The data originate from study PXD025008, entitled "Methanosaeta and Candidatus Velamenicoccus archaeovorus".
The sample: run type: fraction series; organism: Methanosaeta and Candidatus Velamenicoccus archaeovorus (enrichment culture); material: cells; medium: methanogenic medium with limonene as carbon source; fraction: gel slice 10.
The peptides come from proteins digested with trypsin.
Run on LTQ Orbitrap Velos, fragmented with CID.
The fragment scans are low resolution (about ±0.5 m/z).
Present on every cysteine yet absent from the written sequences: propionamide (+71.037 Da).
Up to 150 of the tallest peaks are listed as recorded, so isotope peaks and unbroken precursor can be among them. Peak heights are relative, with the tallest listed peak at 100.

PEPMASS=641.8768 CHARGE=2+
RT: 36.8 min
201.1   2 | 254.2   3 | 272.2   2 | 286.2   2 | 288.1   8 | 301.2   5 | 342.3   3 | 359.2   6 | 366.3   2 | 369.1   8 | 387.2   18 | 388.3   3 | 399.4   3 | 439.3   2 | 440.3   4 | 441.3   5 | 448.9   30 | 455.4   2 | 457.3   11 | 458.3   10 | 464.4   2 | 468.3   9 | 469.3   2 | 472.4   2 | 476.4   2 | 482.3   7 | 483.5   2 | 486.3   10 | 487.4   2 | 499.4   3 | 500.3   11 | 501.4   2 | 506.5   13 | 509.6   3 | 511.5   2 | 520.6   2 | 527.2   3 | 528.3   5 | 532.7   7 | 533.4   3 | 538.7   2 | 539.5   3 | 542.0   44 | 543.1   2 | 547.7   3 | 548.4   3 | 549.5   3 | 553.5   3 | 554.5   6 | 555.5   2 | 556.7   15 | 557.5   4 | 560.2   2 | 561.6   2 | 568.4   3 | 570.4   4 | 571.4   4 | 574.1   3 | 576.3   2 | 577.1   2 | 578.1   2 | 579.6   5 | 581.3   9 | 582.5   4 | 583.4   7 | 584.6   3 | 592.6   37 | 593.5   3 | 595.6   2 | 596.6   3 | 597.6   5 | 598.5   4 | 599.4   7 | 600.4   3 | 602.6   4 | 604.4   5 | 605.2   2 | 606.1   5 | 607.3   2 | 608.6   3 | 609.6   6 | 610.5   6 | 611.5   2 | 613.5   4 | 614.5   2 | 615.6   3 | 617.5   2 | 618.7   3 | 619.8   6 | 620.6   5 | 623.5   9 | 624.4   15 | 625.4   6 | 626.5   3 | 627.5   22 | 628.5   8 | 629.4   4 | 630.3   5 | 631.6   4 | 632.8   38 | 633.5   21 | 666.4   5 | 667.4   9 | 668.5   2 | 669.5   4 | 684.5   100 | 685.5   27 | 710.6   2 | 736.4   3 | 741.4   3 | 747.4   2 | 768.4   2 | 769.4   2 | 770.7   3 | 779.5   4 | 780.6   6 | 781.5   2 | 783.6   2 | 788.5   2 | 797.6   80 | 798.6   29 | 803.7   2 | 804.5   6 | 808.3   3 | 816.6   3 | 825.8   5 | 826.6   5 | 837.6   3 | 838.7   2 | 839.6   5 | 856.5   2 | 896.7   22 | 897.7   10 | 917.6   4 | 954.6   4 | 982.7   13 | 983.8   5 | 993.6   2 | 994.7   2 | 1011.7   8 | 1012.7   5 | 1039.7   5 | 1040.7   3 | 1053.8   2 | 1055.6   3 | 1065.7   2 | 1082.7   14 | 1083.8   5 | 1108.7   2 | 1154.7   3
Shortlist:
1. VTADVLGGIRGPK (almost certain)
Modified residues: none
Chemical formula: C56H99N17O17
Monoisotopic mass: 1281.7405 Da
Share of listed intensity explained: 61%
Neutral mass: 1281.739 Da
Fragment annotation: 201.1 (b2); 254.2 (b3-H2O); 272.2 (b3); 301.2 (y3); 359.2 (a4); 387.2 (b4); 388.3 (b4 M+1); 439.3 (y4-H2O); 448.9 (y9++); 457.3 (y4); 468.3 (b5-H2O); 469.3 (b5-H2O M+1); 486.3 (b5); 487.4 (b5 M+1); 506.5 (y10++); 542.0 (y11++); 570.4 (y5); 581.3 (b6-H2O); 582.5 (b6-H2O M+1); 592.6 (y12++); 599.4 (b6); 600.4 (b6 M+1); 627.5 (y6); 628.5 (y6 M+1); 632.8 (parent-H2O++); 667.4 (y7-NH3); 668.5 (y7-NH3 M+1); 684.5 (y7); 685.5 (y7 M+1); 780.6 (y8-NH3); 781.5 (y8-NH3 M+1); 797.6 (y8); 798.6 (y8 M+1); 826.6 (b9); 896.7 (y9); 897.7 (y9 M+1); 982.7 (b10); 983.8 (b10 M+1); 993.6 (y10-H2O); 1011.7 (y10); 1012.7 (y10 M+1); 1039.7 (b11); 1040.7 (b11 M+1); 1082.7 (y11); 1083.8 (y11 M+1)